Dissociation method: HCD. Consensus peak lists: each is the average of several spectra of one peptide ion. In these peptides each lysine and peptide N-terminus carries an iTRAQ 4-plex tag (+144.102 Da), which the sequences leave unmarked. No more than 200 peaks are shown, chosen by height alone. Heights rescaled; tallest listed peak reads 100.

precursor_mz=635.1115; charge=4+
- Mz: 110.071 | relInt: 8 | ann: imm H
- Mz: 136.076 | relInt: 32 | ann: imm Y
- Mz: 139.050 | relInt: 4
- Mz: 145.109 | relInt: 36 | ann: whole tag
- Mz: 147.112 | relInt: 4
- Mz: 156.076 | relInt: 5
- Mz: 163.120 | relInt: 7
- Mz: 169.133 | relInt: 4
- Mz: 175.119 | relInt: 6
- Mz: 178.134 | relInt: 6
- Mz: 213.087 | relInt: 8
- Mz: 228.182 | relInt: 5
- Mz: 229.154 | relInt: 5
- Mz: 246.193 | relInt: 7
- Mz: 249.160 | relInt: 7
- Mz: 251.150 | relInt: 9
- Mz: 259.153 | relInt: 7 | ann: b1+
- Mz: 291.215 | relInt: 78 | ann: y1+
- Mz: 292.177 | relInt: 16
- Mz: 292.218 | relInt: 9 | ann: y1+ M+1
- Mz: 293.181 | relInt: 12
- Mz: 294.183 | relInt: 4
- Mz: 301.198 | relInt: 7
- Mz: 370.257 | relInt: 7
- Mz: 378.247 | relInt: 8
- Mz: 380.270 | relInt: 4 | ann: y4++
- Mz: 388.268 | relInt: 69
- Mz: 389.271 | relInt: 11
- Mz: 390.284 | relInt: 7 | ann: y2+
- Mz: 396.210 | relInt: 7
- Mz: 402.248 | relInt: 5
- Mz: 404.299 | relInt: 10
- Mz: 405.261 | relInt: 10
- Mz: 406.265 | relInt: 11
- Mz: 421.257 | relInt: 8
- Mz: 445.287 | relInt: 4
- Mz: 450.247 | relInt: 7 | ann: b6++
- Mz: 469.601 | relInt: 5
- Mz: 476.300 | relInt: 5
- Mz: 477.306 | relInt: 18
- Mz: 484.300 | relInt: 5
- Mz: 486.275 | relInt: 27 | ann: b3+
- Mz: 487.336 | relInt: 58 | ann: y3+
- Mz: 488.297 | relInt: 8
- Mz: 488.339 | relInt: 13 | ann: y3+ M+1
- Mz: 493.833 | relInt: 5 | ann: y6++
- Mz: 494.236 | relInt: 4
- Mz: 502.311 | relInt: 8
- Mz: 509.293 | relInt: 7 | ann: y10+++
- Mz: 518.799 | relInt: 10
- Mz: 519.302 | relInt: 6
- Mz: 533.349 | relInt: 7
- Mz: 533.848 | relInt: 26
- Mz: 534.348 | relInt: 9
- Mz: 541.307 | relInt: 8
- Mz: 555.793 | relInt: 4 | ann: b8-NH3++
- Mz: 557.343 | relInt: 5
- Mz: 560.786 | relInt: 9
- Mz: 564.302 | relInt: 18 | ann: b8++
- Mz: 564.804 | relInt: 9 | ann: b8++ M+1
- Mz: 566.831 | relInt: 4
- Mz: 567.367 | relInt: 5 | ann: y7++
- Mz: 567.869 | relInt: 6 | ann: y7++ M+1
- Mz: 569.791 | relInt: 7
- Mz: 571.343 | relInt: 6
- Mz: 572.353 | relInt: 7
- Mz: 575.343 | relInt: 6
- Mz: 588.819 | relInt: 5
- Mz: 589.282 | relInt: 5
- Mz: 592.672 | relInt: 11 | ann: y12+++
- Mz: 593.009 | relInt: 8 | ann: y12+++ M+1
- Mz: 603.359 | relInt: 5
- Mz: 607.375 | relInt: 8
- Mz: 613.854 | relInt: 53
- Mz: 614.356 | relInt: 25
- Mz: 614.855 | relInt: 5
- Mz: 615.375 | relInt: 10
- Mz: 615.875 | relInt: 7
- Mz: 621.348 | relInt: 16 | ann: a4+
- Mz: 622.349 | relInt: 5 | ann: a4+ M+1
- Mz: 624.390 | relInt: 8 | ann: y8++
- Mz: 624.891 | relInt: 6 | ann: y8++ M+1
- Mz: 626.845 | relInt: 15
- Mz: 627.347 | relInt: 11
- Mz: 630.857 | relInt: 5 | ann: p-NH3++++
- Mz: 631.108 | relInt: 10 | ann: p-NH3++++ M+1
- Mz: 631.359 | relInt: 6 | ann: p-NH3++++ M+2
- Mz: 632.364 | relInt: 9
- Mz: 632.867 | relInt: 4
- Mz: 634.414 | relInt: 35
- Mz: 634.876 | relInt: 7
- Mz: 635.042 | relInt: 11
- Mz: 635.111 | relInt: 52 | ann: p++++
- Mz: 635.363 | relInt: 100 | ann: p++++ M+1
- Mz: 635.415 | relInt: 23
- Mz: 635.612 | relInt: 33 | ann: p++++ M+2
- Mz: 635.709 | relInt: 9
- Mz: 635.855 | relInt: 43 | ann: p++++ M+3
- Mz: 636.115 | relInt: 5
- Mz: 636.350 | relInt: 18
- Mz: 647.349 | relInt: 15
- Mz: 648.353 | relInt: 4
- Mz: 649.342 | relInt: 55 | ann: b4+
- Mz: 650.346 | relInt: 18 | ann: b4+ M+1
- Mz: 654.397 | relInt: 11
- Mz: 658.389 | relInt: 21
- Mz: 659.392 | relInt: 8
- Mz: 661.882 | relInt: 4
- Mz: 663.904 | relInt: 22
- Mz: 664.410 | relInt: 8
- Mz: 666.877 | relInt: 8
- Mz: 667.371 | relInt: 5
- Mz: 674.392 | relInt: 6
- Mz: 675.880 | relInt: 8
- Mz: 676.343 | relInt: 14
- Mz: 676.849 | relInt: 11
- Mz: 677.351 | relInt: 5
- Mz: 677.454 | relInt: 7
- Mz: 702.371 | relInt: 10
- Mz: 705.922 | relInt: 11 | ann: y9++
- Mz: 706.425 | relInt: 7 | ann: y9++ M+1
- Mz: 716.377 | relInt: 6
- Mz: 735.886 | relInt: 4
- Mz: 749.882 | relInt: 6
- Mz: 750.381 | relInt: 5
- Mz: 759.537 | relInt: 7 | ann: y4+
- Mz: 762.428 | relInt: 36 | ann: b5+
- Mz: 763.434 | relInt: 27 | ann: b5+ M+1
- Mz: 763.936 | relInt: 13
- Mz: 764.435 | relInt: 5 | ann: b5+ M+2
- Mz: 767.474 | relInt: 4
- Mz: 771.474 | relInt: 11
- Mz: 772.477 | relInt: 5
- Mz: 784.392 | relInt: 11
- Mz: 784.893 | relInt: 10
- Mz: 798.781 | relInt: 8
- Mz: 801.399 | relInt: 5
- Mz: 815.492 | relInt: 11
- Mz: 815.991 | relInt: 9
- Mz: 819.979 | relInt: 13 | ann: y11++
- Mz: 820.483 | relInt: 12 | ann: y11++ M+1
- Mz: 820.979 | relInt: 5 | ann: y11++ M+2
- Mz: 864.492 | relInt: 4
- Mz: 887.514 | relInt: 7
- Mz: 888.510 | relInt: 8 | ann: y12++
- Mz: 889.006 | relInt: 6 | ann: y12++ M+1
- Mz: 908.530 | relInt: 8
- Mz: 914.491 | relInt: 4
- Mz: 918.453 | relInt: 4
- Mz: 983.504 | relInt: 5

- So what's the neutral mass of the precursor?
  2536.417 Da, i.e. (m/z − 1.00728) × 4.

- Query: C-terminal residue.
  Residue: lysine (K).

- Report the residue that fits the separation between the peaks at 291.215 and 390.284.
  The peaks are 99.069 apart, matching valine (V) with residue mass 99.068.

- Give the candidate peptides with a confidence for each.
  NLNYLHLDYNFNLKPVK - 99%

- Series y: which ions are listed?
  y1, y2, y3, y4, y6, y7, y8, y9, y10, y11 and y12.

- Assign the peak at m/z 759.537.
  The peak at m/z 759.537 is y4+: the last 4 residues (KPVK), charge 1+.

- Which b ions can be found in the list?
  b1, b3, b4, b5, b6 and b8.